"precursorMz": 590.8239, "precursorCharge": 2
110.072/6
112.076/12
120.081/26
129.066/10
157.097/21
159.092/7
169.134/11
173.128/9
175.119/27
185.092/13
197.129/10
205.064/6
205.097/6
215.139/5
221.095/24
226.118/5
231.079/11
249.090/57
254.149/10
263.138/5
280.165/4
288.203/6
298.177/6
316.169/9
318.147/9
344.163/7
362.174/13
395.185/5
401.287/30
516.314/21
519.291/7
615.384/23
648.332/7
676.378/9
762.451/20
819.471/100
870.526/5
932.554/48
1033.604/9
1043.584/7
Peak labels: 120.081 is imm. F, 175.119 is y1, 185.092 is b2-64, 197.129 is internal TL-18, 205.097 is internal GF, 215.139 is internal TL, 221.095 is a2, 231.079 is b2-18, 249.090 is b2, 288.203 is y2, 298.177 is b3-64, 344.163 is b3-18, 362.174 is b3, 401.287 is y3, 516.314 is y4, 615.384 is y5, 762.451 is y6, 819.471 is y7, 932.554 is y8, 1033.604 is y9
Putative peptide: M[+15.9949]TLGFVDLLR (99%)
Mods: oxidation on M1 | Elemental formula: C53H89N13O15S | Monoisotopic mass: 1179.6322 Da | Backbone bonds with an ion: 9 of 9 | Neutral mass: 1179.633 Da | Order not shown by the fragments: none

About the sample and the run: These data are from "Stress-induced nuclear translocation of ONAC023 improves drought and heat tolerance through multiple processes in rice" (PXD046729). Derived from Oryza sativa. Sample details: strain: Zhonghua 11 (japonica); material: seedlings; extract: anti-FLAG immunoprecipitation, in-gel trypsin digest. Analysis was carried out on LTQ Orbitrap Velos.